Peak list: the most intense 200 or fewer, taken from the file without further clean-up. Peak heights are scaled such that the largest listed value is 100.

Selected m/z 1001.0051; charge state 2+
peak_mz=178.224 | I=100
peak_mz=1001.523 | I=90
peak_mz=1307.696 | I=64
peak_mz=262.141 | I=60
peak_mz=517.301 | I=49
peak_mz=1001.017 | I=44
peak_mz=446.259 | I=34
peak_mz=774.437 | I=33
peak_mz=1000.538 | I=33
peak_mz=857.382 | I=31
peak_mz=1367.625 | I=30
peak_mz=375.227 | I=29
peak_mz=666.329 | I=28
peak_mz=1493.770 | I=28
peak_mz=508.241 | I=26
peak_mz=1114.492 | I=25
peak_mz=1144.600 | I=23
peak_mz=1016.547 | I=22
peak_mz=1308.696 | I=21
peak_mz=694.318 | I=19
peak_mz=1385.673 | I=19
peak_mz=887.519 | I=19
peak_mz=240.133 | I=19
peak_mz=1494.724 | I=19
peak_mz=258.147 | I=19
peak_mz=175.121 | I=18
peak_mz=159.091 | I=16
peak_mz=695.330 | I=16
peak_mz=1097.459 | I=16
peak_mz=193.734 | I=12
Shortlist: {"KESYWYQELGTVAAIDK": "70%", "KESYWYQEIGTVAAIDK": "30%"}
Leucine and isoleucine cannot be told apart here.
Ions assigned (best match): 1307.696: y12, 262.141: y2, 517.301: y5, 446.259: y4, 774.437: y8, 857.382: b6, 1367.625: b11-H2O, 375.227: y3, 666.329: a5, 1493.770: y13, 508.241: b4, 1114.492: b8, 1144.600: y11, 1016.547: y10, 1308.696: y12 isotope, 694.318: b5, 887.519: y9, 240.133: b2-H2O, 258.147: b2, 159.091: immonium W, 1097.459: b8-NH3

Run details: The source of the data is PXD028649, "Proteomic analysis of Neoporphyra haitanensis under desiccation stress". The sample under study is from Pyropia haitanensis. Experimental condition: material: thalli; treatment: hydrated (control). Peptides were produced with trypsin as the protease. Data were collected with HCD fragmentation on Orbitrap Fusion Lumos.